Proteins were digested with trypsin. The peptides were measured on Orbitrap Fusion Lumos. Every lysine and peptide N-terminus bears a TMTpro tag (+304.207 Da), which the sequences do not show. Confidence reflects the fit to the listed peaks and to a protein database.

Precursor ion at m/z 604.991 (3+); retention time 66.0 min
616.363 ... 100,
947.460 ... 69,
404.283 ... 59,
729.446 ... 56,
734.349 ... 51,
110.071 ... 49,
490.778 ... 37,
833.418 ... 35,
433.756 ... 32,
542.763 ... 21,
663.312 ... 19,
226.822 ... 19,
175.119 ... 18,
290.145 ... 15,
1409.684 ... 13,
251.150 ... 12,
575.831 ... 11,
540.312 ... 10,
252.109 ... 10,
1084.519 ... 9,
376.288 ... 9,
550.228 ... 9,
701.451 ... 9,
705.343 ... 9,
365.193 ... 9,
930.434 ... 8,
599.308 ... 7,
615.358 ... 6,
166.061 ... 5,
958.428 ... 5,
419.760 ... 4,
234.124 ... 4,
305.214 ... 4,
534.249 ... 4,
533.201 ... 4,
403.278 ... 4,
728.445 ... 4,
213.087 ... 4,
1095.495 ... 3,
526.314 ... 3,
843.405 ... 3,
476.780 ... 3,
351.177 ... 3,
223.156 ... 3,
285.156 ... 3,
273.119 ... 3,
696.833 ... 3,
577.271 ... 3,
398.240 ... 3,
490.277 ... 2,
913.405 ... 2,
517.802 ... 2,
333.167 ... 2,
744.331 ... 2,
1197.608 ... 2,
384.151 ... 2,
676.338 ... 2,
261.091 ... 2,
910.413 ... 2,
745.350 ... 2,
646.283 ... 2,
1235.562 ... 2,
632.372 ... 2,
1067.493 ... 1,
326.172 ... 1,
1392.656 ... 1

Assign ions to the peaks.
175.119: y1, 290.145: y2, 550.228: y4, 663.312: y5, 734.349: y6, 833.418: y7, 947.460: y8, 1084.519: y9, 542.763: y9^2, 1197.608: y10, 599.308: y10^2, 1409.684: y12, 705.343: y12^2, 404.283: b1, 616.363: b3, 729.446: b4, 433.756: b5^2, 490.778: b6^2, 540.312: b7^2, 575.831: b8^2, 632.372: b9^2, 273.119: y2-NH3, 533.201: y4-NH3, 646.283: y5-NH3, 930.434: y8-NH3, 1067.493: y9-NH3, 534.249: y9-NH3^2, 1392.656: y12-NH3, 696.833: y12-NH3^2, 376.288: a1, 701.451: a4, 213.087: int. PD, 223.156: int. IH-CO, 251.150: int. IH, 252.109: int. HN, 261.091: int. ME, 285.156: int. NVA, 326.172: int. PDI, 351.177: int. HNV, 365.193: int. IHN, 398.240: int. NVAL, 577.271: int. PDIHN, 676.338: int. PDIHNV, 110.071: imm H, 305.214: intact tag

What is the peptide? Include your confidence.
VPDIHNVALMEDR
Match probability: 0.99

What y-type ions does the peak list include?
y1, y2, y4, y5, y6, y7, y8, y9, y10 and y12.

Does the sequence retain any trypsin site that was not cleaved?
None were missed.

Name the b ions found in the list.
b1, b3, b4, b5, b6, b7, b8 and b9.

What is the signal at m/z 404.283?
m/z 404.283 is labelled b1, which refers to the first residue (V), charge 1+.